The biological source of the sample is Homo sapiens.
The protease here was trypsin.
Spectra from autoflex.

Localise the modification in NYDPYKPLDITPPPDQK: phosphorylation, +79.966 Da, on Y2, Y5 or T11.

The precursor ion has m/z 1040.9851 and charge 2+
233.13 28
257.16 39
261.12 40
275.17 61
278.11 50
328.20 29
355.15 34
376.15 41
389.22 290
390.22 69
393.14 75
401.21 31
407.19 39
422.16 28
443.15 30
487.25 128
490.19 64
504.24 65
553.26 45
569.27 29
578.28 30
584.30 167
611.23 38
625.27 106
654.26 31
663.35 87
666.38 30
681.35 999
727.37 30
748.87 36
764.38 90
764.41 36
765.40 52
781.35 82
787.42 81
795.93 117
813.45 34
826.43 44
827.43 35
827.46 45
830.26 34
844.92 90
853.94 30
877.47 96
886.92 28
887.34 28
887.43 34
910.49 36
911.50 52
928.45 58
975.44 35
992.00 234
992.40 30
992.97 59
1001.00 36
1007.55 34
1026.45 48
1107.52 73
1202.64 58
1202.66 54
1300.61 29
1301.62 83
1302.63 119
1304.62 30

Fits T11, not Y5: b6 at 781.35 and y11 at 1300.61. The site that agrees with b3 at 393.14, b6 at 781.35 and y14 2+ at 844.92 is T11 and not Y2. The site is T11, and the peptide is written NYDPYKPLDIT[Phospho]PPPDQK.

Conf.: confident, 99%
Marked peaks:
mz,ion
681.35,y6
389.22,internal-PYK
992.00,p-H3PO4 2+
584.30,y5
487.25,y4
1302.63,b11-H3PO4
795.93,y14-H3PO4 2+
877.47,y8-H3PO4
764.38,y7-H3PO4
844.92,y14 2+
663.35,y6-H2O
781.35,b6
393.14,b3
504.24,internal-DPYK
490.19,b4
275.17,y2
1202.64,y11-H3PO4
278.11,b2
376.15,internal-YDP
261.12,internal-PY
407.19,internal-PPPD
748.87,b13-H3PO4 2+
975.44,y8
1300.61,y11
233.13,internal-PY-CO